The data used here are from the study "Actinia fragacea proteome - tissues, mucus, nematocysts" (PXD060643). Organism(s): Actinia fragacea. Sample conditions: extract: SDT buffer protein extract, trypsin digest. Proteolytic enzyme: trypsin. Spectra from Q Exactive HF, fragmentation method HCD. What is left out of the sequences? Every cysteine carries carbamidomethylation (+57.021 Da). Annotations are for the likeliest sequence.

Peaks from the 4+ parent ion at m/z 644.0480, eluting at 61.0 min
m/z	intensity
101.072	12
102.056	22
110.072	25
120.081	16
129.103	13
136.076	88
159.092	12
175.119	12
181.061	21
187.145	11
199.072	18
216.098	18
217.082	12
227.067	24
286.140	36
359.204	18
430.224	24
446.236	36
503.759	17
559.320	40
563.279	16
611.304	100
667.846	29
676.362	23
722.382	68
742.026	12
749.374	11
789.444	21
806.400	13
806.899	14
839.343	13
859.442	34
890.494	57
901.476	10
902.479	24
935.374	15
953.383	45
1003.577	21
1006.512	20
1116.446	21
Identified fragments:
175.12 y1
359.20 y3
446.24 y4
559.32 y5
722.38 y6
859.44 y7
430.22 y7++
1006.51 y8
503.76 y8++
611.30 y10++
667.85 y11++
749.37 y12++
806.40 y13++
199.07 internal ES-H2O
216.10 internal SQ
217.08 internal ES
101.07 imm. Q
102.06 imm. E
110.07 imm. H
120.08 imm. F
136.08 imm. Y
806.90 y13++ 13C
Top hit: AEDDESMALNYLSQFHYISPSR 0.99
Modifications: none
Molecular formula: C112H165N29O39S
Calculated monoisotopic mass: 2572.1540 Da
Intensity explained: 62%
Measured neutral mass: 2572.163 Da
Cleavage: one end was not made by the enzyme